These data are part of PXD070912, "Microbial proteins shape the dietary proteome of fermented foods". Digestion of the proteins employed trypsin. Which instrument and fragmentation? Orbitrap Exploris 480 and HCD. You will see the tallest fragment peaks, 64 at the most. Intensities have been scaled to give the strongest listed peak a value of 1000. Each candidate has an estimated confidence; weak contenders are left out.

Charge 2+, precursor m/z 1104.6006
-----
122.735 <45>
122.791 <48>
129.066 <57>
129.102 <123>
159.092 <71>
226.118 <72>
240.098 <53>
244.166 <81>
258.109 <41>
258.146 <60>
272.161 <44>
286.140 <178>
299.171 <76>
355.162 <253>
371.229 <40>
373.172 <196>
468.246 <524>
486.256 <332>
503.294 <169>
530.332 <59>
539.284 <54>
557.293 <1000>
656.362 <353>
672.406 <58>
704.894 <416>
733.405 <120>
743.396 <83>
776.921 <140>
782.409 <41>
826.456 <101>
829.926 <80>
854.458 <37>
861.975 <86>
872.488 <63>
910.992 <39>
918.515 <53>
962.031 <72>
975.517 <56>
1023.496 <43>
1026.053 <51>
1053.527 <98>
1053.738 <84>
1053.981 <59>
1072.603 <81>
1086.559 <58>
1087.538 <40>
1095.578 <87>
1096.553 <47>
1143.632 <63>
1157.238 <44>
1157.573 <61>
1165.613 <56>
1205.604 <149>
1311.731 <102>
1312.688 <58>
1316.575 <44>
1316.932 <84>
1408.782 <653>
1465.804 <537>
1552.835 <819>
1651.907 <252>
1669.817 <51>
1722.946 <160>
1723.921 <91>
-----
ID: (+42.01)-SGVSLAVSGPPAATVAEAAGTKPK - 0.99
Formula: C96H162N26O33
Theoretical neutral mass: 2207.1798 Da
Mass error: +3.1 ppm
Intensity explained: 78%
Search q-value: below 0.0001
Neutral mass: 2207.187 Da
Order taken from the database: S1-V3, P11-A12, T14-V15, A16-E17, G20-K22, P23-K24
Peak assignments: 129.066 int. AG, 129.102 y1-H2O, 244.166 y2, 258.146 a3, 272.161 int. SLA, 286.140 b3, 355.162 b4-H2O, 371.229 int. VSLA, 373.172 b4, 468.246 b5-H2O, 486.256 b5, 530.332 y5, 539.284 b6-H2O, 557.293 b6, 656.362 b7, 672.406 y7, 704.894 y15^2, 733.405 y16^2, 743.396 b8, 776.921 y17^2, 782.409 b9-H2O, 826.456 y18^2, 861.975 y19^2, 872.488 y9, 918.515 y20^2, 962.031 y21^2, 1072.603 y11, 1143.632 y12, 1311.731 y14, 1408.782 y15, 1465.804 y16, 1552.835 y17, 1651.907 y18, 1722.946 y19